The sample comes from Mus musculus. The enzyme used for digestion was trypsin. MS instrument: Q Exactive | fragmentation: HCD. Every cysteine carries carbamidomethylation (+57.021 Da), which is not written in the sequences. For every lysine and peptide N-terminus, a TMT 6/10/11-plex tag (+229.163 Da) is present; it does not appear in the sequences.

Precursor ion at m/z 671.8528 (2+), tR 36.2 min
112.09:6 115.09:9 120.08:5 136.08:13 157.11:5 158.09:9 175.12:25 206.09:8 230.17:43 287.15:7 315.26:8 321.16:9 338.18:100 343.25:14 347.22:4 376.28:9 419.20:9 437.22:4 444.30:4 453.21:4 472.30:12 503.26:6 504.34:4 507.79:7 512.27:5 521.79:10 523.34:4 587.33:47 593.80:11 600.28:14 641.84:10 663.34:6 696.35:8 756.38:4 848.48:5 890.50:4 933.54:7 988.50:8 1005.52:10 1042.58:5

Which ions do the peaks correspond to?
{"338.18": "y2", "587.33": "b3", "230.17": "intact tag", "175.12": "y1", "343.25": "b1", "136.08": "imm Y", "472.30": "b2", "1005.52": "b6", "158.09": "y1-NH3", "419.20": "internal DFR", "321.16": "y2-NH3", "315.26": "a1", "988.50": "b6-NH3", "663.34": "precursor-NH3 2+", "112.09": "imm R-NH3", "503.26": "b6 2+", "157.11": "y1-H2O", "120.08": "imm F", "453.21": "y3", "756.38": "y5", "890.50": "b5", "444.30": "a2"}

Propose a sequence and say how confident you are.
LEDFRDYR
Reliability: 0.99

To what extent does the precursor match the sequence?
Error in ppm: +2.3 (calculated m/z 671.8513).

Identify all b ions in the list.
b1, b2, b3, b5 and b6.